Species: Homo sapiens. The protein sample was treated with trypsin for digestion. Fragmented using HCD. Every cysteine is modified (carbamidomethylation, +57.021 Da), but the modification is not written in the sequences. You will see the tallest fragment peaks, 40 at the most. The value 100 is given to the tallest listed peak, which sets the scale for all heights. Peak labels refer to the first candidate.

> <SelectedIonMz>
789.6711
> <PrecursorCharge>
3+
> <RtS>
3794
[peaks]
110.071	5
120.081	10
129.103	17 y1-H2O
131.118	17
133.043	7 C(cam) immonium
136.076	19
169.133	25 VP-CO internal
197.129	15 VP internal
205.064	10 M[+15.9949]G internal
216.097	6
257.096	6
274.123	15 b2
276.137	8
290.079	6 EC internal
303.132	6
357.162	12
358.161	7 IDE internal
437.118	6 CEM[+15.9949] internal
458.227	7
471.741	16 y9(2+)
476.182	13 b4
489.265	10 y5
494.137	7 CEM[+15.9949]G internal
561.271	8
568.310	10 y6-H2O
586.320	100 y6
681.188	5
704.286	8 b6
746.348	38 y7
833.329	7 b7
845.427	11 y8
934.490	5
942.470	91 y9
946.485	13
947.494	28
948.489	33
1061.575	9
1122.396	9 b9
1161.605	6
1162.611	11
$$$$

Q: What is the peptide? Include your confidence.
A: LCSDIDECEM[+15.9949]GVPVCPPASSK (confident, 99%)